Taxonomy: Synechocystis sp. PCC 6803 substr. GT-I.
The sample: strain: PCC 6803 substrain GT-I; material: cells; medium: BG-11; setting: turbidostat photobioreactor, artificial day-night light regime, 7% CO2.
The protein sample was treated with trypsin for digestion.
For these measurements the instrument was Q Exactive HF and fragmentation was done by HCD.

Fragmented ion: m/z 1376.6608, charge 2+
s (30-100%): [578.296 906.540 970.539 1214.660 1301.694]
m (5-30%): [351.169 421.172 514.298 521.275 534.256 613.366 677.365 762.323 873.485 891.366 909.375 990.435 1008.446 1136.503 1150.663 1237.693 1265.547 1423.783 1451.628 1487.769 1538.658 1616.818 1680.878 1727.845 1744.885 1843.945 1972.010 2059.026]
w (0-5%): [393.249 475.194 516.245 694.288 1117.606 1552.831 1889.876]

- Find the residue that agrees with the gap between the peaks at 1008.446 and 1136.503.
  A difference of 128.057 is observed; it matches glutamine (Q), residue mass 128.059.

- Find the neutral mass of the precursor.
  The expression (m/z − 1.00728) × 2 evaluates to 2751.307 Da.

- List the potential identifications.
  SAFDLC[Carbamidomethyl]SGAVQEWSPFPPVVGGLM[Oxidation]GK
How sure: 99%

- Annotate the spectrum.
  y3	351.169
int. PPVV	393.249
b4	421.172
y6-CH4SO	514.298
b5-H2O	516.245
y5	521.275
b5	534.256
y6	578.296
y7-CH4SO	613.366
y7	677.365
b6	694.288
y9	873.485
b9-H2O	891.366
y10-CH4SO	906.540
b9	909.375
y10	970.539
b10-H2O	990.435
b10	1008.446
y11	1117.606
b11	1136.503
y12-CH4SO	1150.663
y12	1214.660
y13-CH4SO	1237.693
b12	1265.547
y13	1301.694
y14-CH4SO	1423.783
b13	1451.628
y14	1487.769
b14	1538.658
y15	1616.818
y16-CH4SO	1680.878
y16-NH3	1727.845
y16	1744.885
y17	1843.945
y19	1972.010
y20	2059.026

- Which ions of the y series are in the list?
  y3, y5, y6, y7, y9, y10, y11, y12, y13, y14, y15, y16, y17, y19 and y20.